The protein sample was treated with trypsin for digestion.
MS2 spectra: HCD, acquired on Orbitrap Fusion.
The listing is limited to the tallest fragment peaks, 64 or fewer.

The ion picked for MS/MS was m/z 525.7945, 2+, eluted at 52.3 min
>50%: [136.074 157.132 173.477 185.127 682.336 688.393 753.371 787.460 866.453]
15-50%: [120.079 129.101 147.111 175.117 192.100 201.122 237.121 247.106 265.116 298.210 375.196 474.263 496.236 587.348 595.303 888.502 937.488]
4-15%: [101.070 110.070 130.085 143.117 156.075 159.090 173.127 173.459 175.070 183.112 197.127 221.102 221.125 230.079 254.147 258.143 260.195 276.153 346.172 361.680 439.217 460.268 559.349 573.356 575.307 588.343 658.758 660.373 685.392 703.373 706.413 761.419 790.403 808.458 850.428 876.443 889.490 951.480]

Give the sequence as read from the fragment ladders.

With a charge of 2+, the precursor at m/z 525.7945 amounts to 1049.574 Da as a neutral molecule.

From a start of water plus a proton (19.018), the y ions read from the C-terminal end:
y1 147.111: +128.093 = K
y2 276.153: +129.042 = E
y3 439.217: +163.064 = Y
y4 496.236: +57.019 = G
y5 595.303: +99.067 = V
y6 682.336: +87.033 = S
y7 753.371: +71.035 = A
y8 866.453: +113.082 = L/I
y9 937.488: +71.035 = A
Last y ion to MH+: 113.09 = L/I

b series | from N-terminus | start H+ (1.007):
b2 185.127: +184.120 = maybe A + L/I; order not shown
b3 298.210: +113.083 = L/I

So the match is LALASVGYEK, and its mass works out to 1049.576 Da. Note that the steps do not separate L from I.

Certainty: 0.99
Peak labels: b2 = 185.127, a2 = 157.132, y7 = 753.371, y8 = 866.453, y6 = 682.336, Imm-Y = 136.074, y9 = 937.488, y4 = 496.236, y1-H2O = 129.101, y5 = 595.303, y1 = 147.111, b3 = 298.210, y2 = 276.153, y2-H2O = 258.143, y1-NH3 = 130.085, y3 = 439.217
Probably co-isolated: YTVTLVAER, charge 2, m/z 526.29; its peaks: y1 = 175.117, b2 = 265.116, y3 = 375.196, y4 = 474.263, y5 = 587.348, y6 = 688.393, y7 = 787.460, y8 = 888.502